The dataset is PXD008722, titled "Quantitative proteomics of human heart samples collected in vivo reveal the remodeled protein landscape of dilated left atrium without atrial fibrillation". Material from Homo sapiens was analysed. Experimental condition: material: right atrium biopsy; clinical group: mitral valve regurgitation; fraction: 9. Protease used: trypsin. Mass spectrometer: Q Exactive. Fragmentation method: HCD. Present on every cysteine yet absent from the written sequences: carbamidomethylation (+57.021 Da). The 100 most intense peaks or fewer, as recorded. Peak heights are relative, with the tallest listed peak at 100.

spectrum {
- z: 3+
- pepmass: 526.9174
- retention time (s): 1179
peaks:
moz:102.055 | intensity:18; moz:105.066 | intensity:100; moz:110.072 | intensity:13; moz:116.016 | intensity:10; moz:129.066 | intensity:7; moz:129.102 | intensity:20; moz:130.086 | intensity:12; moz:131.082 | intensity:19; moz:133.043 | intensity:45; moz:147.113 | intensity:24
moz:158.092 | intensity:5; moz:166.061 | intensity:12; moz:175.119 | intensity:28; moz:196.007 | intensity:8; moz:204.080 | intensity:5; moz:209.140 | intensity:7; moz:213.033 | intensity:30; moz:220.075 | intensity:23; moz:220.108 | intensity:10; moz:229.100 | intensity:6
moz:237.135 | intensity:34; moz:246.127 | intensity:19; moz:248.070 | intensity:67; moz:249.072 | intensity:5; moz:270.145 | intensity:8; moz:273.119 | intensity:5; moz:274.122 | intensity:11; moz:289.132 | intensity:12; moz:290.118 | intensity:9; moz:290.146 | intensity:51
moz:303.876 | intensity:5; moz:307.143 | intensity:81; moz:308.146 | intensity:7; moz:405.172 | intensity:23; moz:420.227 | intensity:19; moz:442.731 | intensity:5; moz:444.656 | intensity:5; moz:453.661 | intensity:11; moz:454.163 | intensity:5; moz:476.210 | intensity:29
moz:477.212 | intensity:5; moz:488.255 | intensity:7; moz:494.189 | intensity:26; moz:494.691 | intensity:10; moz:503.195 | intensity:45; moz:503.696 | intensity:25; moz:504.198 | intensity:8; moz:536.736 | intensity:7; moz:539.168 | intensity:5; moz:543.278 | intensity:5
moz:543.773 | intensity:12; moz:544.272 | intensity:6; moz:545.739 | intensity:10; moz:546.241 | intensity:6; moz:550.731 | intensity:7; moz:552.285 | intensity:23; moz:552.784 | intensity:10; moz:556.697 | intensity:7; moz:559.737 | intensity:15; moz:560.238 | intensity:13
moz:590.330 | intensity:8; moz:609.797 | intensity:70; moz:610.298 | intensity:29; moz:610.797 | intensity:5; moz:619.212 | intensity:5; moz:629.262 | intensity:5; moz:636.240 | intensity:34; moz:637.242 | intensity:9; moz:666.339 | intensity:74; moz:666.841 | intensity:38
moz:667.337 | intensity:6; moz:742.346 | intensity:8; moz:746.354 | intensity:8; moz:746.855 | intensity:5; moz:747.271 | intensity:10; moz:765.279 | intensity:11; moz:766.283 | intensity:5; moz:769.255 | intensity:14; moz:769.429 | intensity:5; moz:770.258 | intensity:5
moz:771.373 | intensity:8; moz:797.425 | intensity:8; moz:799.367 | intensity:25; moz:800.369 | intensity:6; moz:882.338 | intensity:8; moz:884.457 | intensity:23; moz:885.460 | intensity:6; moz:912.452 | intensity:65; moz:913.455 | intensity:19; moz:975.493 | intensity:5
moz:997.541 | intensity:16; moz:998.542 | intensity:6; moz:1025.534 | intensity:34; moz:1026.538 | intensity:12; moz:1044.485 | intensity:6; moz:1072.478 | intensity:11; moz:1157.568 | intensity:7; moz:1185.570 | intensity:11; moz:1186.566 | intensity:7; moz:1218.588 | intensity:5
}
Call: SCIDQNRDGIICK
Confidence: confident
Chemical formula: C62H107N21O23S2
Monoisotopic mass: 1577.7290 Da
Error: +0.9 ppm
Backbone bonds with an ion: 9 of 12
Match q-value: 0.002
Protein match: Myosin regulatory light chain 2, atrial isoform (MYL7, Q01449)
Residues: 42-54
Taxon: Homo sapiens
Measured neutral mass: 1577.730 Da
Peptide ends: one end was not made by the enzyme
Residues the ladder does not order: N6-D8, G9-I10
Marked peaks: y1-H2O = 129.102, y1-NH3 = 130.086, imm C(cam) = 133.043, y1 = 147.113, a2 = 220.075, b2 = 248.070, b2 iso1 = 249.072, y2-H2O = 289.132, y2-NH3 = 290.118, y2 = 307.143, y2 iso1 = 308.146, y3 = 420.227, y8++ = 488.255, y9-H2O++ = 543.278, y9-NH3++ = 543.773, y9-NH3++ iso1 = 544.272, y9++ = 552.285, y9++ iso1 = 552.784, y5 = 590.330, y10++ = 609.797, y10++ iso1 = 610.298, y10++ iso2 = 610.797, y11++ = 666.339, y11++ iso1 = 666.841, y11++ iso2 = 667.337, y12++ = 746.354, y12++ iso1 = 746.855, y8 = 975.493, y10 = 1218.588